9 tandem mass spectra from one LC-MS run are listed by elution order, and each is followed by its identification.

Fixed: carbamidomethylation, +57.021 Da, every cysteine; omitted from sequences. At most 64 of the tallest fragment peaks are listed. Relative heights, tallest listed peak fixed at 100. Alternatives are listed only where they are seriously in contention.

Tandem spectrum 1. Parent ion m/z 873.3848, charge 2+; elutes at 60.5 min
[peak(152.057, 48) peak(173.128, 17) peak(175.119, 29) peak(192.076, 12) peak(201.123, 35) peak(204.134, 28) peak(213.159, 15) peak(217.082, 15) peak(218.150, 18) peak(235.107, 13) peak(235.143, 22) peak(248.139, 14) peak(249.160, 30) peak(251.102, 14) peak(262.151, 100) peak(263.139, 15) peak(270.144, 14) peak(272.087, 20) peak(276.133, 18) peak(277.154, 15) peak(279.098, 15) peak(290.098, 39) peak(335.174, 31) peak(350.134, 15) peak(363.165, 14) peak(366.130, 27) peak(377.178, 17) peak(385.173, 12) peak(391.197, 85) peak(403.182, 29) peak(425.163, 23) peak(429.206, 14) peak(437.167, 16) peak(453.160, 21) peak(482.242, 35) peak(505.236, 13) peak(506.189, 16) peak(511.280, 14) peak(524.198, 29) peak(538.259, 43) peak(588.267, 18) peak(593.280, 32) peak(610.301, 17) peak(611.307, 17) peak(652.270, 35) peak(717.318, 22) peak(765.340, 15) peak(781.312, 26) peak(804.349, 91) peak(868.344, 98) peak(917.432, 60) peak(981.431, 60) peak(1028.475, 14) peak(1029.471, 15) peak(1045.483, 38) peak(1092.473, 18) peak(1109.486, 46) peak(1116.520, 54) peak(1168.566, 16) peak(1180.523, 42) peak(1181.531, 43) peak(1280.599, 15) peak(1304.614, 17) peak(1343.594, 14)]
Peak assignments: y1 = 175.119; y2 = 262.151; y3 = 377.178; y4 = 505.236; y5 = 652.270; y6 = 781.312; y7 = 868.344; y8 = 981.431; y9 = 1109.486; y10 = 1180.523; y11 = 1343.594; b2 = 201.123; b4 = 403.182; b7 = 765.340; y6-CH4SO = 717.318; y7-CH4SO = 804.349; y8-CH4SO = 917.432; y9-CH4SO = 1045.483; y10-CH4SO = 1116.520; b3-H2O = 270.144; b4-H2O = 385.173; a2 = 173.128; int. SSD-H2O = 272.087; int. SSD = 290.098; int. DYA = 350.134; int. YAQ = 363.165; int. SDY = 366.130; int. SDYA = 437.167; int. SSDY = 453.160; y10 13C = 1181.531
Ranking:
- ISSDYAQLSEM[Oxidation]QDSR - high, 99%
Calculated mass: 1744.7574 Da; Order taken from the database: I1-S2, S3-D4

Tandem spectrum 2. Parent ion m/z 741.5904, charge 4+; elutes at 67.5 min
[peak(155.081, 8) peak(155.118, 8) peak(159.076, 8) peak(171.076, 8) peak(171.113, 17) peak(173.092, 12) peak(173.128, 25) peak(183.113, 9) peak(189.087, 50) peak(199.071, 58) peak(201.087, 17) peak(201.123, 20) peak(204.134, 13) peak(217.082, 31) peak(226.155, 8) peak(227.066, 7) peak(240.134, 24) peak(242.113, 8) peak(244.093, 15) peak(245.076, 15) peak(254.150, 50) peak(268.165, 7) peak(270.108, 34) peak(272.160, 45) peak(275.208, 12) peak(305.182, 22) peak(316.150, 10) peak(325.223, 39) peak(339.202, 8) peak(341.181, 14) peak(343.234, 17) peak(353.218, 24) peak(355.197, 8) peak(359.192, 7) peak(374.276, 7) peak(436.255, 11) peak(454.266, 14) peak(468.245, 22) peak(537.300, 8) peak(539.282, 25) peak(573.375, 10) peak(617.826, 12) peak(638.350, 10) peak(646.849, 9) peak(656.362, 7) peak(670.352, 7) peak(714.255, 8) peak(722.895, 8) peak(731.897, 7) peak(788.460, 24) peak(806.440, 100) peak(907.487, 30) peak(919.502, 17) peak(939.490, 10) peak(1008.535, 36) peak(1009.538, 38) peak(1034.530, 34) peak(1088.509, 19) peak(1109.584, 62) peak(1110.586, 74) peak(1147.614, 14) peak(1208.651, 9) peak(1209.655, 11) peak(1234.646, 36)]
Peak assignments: y2 = 275.208; y3 = 374.276; y5 = 573.375; y7 = 788.460; y8 = 919.502; y9 = 1034.530; y10 = 1147.614; y11 = 1234.646; y11++ = 617.826; y19++ = 1088.509; b2 = 217.082; b2-H2O = 199.071; b3-H2O = 270.108; a2 = 189.087; int. EVS = 316.150; int. KPE = 355.197; int. PEDQED = 714.255
Ranking:
- DTAEDQKPEDQEDEVSLDMSQAQVKK - fairly high, 90%
Calculated mass: 2962.3350 Da; Order taken from the database: D1-T2, A3-K7, P8-V15, S20-Q21, A22-Q23
Further peaks fit a co-eluting peptide: IGTVTTTPGIAYTGK [z=2] - b2 = 171.113; y2 = 204.134; b3 = 272.160; y3 = 305.182; y4 = 468.245; y5 = 539.282; y8 = 806.440; y9 = 907.487; y10 = 1008.535; y11 = 1109.584; y12 = 1208.651

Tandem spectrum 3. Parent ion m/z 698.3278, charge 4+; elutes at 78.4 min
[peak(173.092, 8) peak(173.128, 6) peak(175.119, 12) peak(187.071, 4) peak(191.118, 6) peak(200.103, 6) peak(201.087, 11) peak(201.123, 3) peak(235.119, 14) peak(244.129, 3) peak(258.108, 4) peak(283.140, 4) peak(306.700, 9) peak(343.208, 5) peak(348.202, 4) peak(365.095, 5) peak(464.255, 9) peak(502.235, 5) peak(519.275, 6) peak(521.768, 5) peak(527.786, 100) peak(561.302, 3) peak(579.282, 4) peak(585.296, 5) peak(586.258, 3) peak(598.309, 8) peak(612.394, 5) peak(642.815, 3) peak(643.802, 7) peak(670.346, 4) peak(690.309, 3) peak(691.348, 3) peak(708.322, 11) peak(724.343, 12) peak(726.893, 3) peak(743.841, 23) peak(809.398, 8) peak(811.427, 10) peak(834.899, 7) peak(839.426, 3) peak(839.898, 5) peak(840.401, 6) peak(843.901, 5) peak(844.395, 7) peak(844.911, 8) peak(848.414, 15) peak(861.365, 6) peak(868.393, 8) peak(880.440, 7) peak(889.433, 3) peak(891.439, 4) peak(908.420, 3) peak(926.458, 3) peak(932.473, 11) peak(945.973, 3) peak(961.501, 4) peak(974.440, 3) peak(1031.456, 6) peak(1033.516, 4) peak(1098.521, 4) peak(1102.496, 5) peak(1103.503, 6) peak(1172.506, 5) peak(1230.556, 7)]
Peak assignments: y1 = 175.119; y9++ = 527.786; y10++ = 585.296; y11++ = 642.815; y12++ = 724.343; y14++ = 809.398; y15++ = 844.911; y16++ = 880.440; y23++++ = 643.802; b5 = 586.258; b8 = 868.393; b9 = 1031.456; b10 = 1102.496; b12 = 1230.556; y9-NH3++ = 519.275; a2 = 191.118; a8 = 840.401; int. AE-CO = 173.092; int. AAG = 200.103; int. AE = 201.087; int. HP = 235.119; int. PNA = 283.140; b10 13C = 1103.503
Ranking:
- AFETHPNAYAAGIYDDPPSRAEIER - fairly high, 90%
Calculated mass: 2789.3045 Da; Order taken from the database: A1-F2, E3-H5, P6-A8, P17-E24
Further peaks fit a co-eluting peptide: ADAASKDDSIESIAEEDDAEDLRPAR [z=4] - b2 = 187.071; b3 = 258.108; y3 = 343.208; y5 = 612.394; b10 = 974.440

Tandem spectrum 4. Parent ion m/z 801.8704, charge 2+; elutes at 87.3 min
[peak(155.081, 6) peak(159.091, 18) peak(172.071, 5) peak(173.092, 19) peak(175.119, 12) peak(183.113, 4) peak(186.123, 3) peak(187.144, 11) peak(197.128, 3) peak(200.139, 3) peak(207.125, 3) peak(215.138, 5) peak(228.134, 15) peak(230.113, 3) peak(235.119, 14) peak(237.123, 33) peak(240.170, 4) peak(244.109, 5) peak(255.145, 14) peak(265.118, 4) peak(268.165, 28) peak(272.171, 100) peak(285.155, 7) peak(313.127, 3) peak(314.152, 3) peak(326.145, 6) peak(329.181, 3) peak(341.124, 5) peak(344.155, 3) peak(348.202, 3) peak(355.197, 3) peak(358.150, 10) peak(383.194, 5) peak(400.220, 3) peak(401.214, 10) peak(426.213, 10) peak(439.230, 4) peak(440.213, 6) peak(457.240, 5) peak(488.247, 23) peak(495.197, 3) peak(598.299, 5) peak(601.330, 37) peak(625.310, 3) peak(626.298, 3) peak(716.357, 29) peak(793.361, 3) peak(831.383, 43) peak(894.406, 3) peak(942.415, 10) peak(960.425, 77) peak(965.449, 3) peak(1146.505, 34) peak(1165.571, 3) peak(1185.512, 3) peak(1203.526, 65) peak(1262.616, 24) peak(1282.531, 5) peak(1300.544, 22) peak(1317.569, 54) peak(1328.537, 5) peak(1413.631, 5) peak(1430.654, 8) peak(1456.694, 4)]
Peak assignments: y1 = 175.119; y2 = 272.171; y3 = 401.214; y4 = 488.247; y5 = 601.330; y6 = 716.357; y7 = 831.383; y8 = 960.425; y9 = 1146.505; y10 = 1203.526; y11 = 1317.569; y12 = 1430.654; b2 = 173.092; b4 = 400.220; b5 = 457.240; y2-NH3 = 255.145; y8-H2O = 942.415; y11-NH3 = 1300.544; y12-NH3 = 1413.631; b2-H2O = 155.081; b3-H2O = 268.165; b4-NH3 = 383.194; b5-H2O = 439.230; b5-NH3 = 440.213; b6-H2O = 625.310; b6-NH3 = 626.298; b11-NH3 = 1185.512; parent-NH3++ = 793.361; int. NG = 172.071; int. TI-CO = 187.144; int. TI-H2O = 197.128; int. IN-CO = 200.139; int. TI = 215.138; int. IN = 228.134; int. GW = 244.109; int. ING = 285.155; int. TIN = 329.181; int. NGW = 358.150; immonium W = 159.091
Ranking:
- ATINGWEDDLSEPR - high, 99%
Calculated mass: 1601.7322 Da; Order taken from the database: A1-T2
Further peaks fit a co-eluting peptide: TYQTSVPHIYATGDVIGHPSLASTSMQQGR [z=4] - b2 = 265.118; y8 = 894.406; y9 = 965.449; y12 = 1262.616; y14 = 1456.694

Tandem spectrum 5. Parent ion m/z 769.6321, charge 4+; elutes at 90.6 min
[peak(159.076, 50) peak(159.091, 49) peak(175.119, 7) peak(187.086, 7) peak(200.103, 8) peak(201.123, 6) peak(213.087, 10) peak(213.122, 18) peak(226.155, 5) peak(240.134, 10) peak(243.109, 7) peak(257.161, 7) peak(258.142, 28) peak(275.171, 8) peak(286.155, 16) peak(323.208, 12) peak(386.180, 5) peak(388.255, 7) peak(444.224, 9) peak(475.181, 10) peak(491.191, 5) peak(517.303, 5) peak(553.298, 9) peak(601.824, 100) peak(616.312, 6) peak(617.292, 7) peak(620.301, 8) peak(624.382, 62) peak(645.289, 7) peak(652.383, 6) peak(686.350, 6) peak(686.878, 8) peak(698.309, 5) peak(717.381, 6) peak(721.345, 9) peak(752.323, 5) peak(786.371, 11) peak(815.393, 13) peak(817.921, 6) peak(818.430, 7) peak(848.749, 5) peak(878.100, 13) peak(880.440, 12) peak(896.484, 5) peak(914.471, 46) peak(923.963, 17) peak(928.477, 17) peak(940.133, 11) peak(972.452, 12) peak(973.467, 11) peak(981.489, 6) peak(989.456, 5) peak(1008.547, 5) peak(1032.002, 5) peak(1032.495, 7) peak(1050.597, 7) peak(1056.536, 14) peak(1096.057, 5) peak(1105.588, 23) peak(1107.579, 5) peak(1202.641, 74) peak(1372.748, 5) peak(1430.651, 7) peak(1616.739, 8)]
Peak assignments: y2 = 275.171; y3 = 388.255; y4 = 517.303; y6 = 717.381; y7 = 880.440; y9 = 1105.588; y9++ = 553.298; y10 = 1202.641; y10++ = 601.824; y12 = 1372.748; y12++ = 686.878; y14++ = 817.921; y16++ = 923.963; y16+++ = 616.312; y18++ = 1032.002; y19++ = 1096.057; y23+++ = 878.100; y24+++ = 940.133; b2 = 159.076; b3 = 258.142; b4 = 444.224; b13++ = 721.345; y2-H2O = 257.161; b3-H2O = 240.134; int. AQ = 200.103; int. DP = 213.087; int. PK = 226.155; int. QN = 243.109; int. VW = 286.155; int. PPK = 323.208; int. WAQ = 386.180; int. DPDF = 475.181; int. PDFDGL = 645.289; int. PPKYAE = 686.350; immonium W = 159.091; y18++ 13C = 1032.495
Ranking:
- SAVWAQNQKTDPDFDGLPPKYAEELQK - high, 99%
Calculated mass: 3074.4985 Da; Order taken from the database: S1-A2, A5-Q8, T10-D11, P12-D13, F14-D15, G16-L17, P19-K20, A22-E23, Q26-K27

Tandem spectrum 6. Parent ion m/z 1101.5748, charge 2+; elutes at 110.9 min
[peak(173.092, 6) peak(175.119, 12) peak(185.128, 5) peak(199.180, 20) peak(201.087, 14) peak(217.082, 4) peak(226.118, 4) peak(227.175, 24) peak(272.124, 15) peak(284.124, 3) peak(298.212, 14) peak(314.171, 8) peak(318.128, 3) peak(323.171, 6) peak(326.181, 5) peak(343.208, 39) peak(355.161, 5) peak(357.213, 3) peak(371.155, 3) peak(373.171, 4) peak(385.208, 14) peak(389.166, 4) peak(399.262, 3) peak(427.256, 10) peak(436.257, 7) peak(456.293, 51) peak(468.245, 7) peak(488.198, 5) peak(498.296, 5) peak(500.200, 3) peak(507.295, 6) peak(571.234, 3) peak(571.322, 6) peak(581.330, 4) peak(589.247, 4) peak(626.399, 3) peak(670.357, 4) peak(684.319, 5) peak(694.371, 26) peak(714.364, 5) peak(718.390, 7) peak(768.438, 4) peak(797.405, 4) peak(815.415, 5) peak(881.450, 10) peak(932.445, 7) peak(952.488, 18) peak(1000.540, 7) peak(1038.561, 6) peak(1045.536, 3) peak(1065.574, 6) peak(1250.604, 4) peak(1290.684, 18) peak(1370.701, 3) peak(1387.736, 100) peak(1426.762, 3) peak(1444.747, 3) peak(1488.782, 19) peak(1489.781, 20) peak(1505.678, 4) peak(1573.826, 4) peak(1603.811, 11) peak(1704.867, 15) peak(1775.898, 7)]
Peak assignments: y1 = 175.119; y3 = 343.208; y4 = 456.293; y5 = 571.322; y6 = 718.390; y7 = 881.450; y8 = 952.488; y9 = 1065.574; y11 = 1290.684; y12 = 1387.736; y12++ = 694.371; y13 = 1488.782; y14 = 1603.811; y15 = 1704.867; y16 = 1775.898; b2 = 227.175; b3 = 298.212; b4 = 427.256; b5 = 498.296; b7 = 714.364; b8 = 815.415; y3-NH3 = 326.181; y12-NH3 = 1370.701; b6-H2O = 581.330; b8-H2O = 797.405; a2 = 199.180; a4 = 399.262; int. AT = 173.092; int. IA = 185.128; int. AE = 201.087; int. TD = 217.082; int. PQ = 226.118; int. AEA = 272.124; int. IAE = 314.171; int. TDT = 318.128; int. PPQ = 323.171; int. AEAT = 373.171; int. IAEA = 385.208; int. ATDT = 389.166; int. PPQI = 436.257; int. PPQIA = 507.295; int. PPQIAY = 670.357; y13 13C = 1489.781
Ranking:
- IIAEATDTPPQIAYFDIPAR - high, 99%
Calculated mass: 2201.1368 Da; Order taken from the database: P10-Q11, P18-A19

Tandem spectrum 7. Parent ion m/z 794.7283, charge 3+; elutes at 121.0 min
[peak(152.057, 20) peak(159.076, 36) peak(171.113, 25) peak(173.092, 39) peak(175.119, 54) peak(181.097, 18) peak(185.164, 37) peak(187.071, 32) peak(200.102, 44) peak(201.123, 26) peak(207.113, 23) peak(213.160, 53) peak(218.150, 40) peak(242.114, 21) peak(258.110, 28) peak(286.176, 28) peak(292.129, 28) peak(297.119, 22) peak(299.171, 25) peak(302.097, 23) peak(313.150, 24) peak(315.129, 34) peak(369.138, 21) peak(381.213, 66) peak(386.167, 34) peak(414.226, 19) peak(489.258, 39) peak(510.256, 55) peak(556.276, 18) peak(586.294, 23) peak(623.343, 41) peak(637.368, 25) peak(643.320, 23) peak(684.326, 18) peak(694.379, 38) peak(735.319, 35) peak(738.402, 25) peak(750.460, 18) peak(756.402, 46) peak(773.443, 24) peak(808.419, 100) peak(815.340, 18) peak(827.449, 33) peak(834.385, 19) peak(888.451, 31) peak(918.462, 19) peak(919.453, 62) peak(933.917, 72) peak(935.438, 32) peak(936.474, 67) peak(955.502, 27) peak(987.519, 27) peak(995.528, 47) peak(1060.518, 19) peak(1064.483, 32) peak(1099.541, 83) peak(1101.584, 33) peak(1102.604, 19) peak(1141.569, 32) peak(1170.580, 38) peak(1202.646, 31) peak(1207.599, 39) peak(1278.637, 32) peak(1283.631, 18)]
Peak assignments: y2 = 218.150; y3 = 381.213; y4 = 510.256; y5 = 623.343; y6 = 694.379; y7 = 808.419; y8 = 936.474; y9 = 1099.541; y10 = 1170.580; b2 = 171.113; b6 = 586.294; b7 = 643.320; b8 = 756.402; b9 = 827.449; b10 = 955.502; b12 = 1141.569; b14 = 1283.631; y2-NH3 = 201.123; y8-H2O = 918.462; y8-NH3 = 919.453; b8-H2O = 738.402; int. AD-CO = 159.076; int. AD = 187.071; int. AQ = 200.102; int. ADA = 258.110; int. YQ = 292.129; int. QGL = 299.171; int. QAD = 315.129; int. AQAD = 386.167
Ranking:
- LGVGMQGLAQADAAYQNALEYAK - high, 99%
Calculated mass: 2381.1685 Da; Order taken from the database: L1-G2, V3-Q6, A11-D12, A22-K23

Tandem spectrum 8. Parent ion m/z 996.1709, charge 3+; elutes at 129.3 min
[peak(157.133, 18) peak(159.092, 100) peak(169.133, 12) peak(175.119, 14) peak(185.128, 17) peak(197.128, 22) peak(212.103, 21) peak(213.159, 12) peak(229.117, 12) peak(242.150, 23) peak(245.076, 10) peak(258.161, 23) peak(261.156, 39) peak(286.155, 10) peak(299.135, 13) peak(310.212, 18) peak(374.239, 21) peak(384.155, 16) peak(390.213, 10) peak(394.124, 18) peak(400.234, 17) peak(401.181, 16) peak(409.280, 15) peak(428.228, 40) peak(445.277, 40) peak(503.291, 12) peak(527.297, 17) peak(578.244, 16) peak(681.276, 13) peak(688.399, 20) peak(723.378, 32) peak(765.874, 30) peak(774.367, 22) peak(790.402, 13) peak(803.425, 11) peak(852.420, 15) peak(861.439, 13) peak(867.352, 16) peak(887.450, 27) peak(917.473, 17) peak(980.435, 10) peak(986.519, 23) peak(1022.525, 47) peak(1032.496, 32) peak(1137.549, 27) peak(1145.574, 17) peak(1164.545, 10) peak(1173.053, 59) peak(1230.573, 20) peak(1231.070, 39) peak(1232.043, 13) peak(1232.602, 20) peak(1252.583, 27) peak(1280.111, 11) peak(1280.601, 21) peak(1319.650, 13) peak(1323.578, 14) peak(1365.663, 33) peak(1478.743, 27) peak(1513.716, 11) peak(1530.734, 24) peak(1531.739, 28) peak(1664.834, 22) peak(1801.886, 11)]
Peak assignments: y2 = 261.156; y3 = 374.239; y4 = 445.277; y7 = 688.399; y8 = 803.425; y9 = 917.473; y10 = 1032.496; y11 = 1145.574; y12 = 1232.602; y13 = 1319.650; y15 = 1530.734; y15++ = 765.874; b2 = 185.128; b5 = 578.244; b7 = 774.367; b8 = 887.450; b9 = 986.519; y15-NH3 = 1513.716; a2 = 157.133; int. PNS = 299.135; int. PVI = 310.212; int. YDD = 394.124; int. PVIV = 409.280; y15 13C = 1531.739
Ranking:
- ALYDDPVIVILDEPNSSLDNDGSVALNK - high, 99%
Calculated mass: 2985.4819 Da; Order taken from the database: A1-L2, Y3-D5, P6-V7, I10-E13, P14-N15, G22-V24, N27-K28
Further peaks fit a co-eluting peptide: AGIWVDPTGCQHWIIDDGLEGYLSQR [z=3] - y1 = 175.119; b3 = 242.150; y3 = 390.213; b4 = 428.228; y4 = 503.291; b5 = 527.297; y6 = 723.378; y7 = 852.420; y9 = 1022.525; y10 = 1137.549; y11 = 1252.583; y12 = 1365.663; y13 = 1478.743; y14 = 1664.834; y15 = 1801.886

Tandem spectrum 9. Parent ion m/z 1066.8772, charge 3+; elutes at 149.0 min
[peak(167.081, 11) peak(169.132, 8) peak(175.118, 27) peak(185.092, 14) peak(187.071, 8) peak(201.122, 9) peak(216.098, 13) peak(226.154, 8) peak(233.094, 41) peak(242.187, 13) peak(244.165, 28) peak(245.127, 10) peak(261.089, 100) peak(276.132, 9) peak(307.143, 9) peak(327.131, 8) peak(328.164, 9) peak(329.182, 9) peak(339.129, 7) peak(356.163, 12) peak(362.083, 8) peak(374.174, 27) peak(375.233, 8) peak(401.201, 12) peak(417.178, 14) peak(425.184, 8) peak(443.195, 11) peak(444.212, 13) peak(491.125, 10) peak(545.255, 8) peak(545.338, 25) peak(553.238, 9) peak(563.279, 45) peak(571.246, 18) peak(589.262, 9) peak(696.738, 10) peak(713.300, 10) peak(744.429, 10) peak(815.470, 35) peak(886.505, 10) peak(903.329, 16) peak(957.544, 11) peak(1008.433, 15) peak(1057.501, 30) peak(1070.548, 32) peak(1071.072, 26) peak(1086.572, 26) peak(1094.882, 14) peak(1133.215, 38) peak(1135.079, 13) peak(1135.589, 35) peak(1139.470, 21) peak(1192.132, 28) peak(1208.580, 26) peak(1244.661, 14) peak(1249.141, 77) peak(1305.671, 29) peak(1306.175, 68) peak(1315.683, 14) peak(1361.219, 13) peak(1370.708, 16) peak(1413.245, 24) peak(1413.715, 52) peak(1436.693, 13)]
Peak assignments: y2 = 244.165; y20++ = 1070.548; y21++ = 1135.079; y23++ = 1249.141; y24++ = 1305.671; y26++ = 1413.245; b2 = 261.089; b3 = 374.174; b5 = 589.262; y2-H2O = 226.154; y25-NH3++ = 1361.219; b3-H2O = 356.163; b4-H2O = 443.195; b5-H2O = 571.246; a2 = 233.094; int. LSQ = 329.182; int. TGEL = 401.201; y24++ 13C = 1306.175
Ranking:
- EMLSQIDLEAEAEQLRADLAEATGELKPK - fairly high, 90%
Calculated mass: 3197.6126 Da; Order taken from the database: E1-M2, S4-Q5, D7-L8, A10-K27, P28-K29

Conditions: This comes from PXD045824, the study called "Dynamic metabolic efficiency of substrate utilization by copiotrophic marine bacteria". Species in the dataset: Alteromonas macleodii and Ruegeria pomeroyi DSS-3. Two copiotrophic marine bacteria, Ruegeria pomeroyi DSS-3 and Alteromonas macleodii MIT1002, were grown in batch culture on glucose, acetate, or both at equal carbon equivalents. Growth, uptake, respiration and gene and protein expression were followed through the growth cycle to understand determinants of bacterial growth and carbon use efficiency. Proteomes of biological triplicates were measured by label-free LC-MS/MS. The sample: strain: DSS-3; material: cells; medium: glucose + acetate. Cleaved with trypsin. Instrument: Orbitrap Fusion.